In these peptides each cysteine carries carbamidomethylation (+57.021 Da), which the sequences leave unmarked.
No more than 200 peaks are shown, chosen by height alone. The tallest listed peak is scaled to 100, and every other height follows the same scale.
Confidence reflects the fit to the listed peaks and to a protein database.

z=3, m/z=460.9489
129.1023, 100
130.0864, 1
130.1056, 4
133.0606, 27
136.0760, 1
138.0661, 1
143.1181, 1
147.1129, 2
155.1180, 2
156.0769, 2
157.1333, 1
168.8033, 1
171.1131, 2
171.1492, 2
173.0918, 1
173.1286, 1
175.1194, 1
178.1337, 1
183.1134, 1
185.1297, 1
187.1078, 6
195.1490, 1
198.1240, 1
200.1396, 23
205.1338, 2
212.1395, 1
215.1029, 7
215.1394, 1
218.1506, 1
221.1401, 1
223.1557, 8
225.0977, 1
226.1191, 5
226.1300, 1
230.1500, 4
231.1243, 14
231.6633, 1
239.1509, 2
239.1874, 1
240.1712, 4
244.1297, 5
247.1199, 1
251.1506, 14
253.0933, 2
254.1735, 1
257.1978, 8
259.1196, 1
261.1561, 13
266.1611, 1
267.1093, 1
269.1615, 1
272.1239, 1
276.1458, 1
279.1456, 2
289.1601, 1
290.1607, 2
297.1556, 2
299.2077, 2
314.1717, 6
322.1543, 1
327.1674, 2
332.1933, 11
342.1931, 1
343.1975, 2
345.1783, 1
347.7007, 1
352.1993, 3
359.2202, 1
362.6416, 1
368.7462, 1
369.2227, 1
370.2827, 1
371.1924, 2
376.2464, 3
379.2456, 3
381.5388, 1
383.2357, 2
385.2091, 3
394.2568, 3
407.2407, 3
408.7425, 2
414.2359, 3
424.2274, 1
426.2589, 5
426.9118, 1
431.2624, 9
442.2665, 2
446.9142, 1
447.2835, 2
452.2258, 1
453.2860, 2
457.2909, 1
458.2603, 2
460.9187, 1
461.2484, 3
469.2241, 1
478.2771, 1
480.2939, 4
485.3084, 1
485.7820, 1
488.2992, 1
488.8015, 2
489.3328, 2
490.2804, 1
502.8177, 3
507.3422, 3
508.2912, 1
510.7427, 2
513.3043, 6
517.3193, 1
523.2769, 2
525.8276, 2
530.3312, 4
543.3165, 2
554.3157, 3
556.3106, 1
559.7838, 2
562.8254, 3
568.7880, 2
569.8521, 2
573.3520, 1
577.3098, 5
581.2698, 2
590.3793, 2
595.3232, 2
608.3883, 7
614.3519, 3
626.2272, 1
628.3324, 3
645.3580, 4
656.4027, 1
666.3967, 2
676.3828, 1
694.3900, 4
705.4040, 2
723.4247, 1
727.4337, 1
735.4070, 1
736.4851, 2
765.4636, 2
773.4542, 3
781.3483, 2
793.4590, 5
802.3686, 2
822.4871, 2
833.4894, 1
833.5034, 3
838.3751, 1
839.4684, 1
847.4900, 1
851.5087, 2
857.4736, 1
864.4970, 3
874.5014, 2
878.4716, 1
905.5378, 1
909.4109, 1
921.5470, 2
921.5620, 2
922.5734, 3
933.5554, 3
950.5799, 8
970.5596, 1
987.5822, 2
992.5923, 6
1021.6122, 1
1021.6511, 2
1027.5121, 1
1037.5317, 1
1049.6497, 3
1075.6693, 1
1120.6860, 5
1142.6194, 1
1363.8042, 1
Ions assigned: y1 (133.0606), y2 (261.1561), y3 (332.1933), y4 (431.2624), y5 (530.3312), y6 (645.3580), y7 (773.4542), y8 (874.5014), y9 (987.5822), y10++ (562.8254), b2 (257.1978), b2++ (129.1023), b3 (394.2568), b4 (507.3422), b4++ (254.1735), b5 (608.3883), b6 (736.4851), b6++ (368.7462), b7 (851.5087), b7++ (426.2589), b8 (950.5799), b9 (1049.6497), b10 (1120.6860), y2-NH3 (244.1297), y4-NH3 (414.2359), y5-NH3 (513.3043), y6-NH3 (628.3324), y8-NH3 (857.4736), y9-NH3 (970.5596), y9-NH3++ (485.7820), y10-NH3++ (554.3157), b2-H2O (239.1874), b2-NH3 (240.1712), b3-H2O (376.2464), b4-H2O (489.3328), b5-H2O (590.3793), b7-H2O (833.5034), b8-NH3 (933.5554), a9 (1021.6511), internal VA-CO (143.1181), internal VA (171.1131), internal DV-CO (187.1078), internal AK (200.1396), internal TK-H2O (212.1395), internal DV (215.1029), internal LT (215.1394), internal HL-CO (223.1557), internal TK (230.1500), internal HL (251.1506), internal KH (266.1611), internal VAK (299.2077), internal DVV (314.1717), internal TKD-H2O (327.1674), internal KDV (343.1975), internal TKD (345.1783), internal HLT (352.1993), internal KHL (379.2456), internal DVVA (385.2091), internal KDVV (442.2665), internal LTKD (458.2603), internal KHLT (480.2939)
Best match: KKHLTKDVVAKN (firm, 99%)
Intensity explained: 65%
Bond coverage: 10 of 11
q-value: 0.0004
Taxon: Caenorhabditis elegans
Specificity: one end was not made by the enzyme

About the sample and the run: Taxonomy: Caenorhabditis elegans. The sample: strain: syp-4::ha(ie29); gfp::cosa-1(meIs8); genotype: HA-tagged SYP-4, GFP-tagged COSA-1; material: meiotic nuclei from germline; time: young adult (48 hours after L1); medium: peptone-enriched nematode growth medium with E. coli OP50; treatment: bait: anti-HA antibody (SYP-4::HA); extract: anti-HA immunoprecipitation, in-gel digestion. The digest was prepared with chymotrypsin.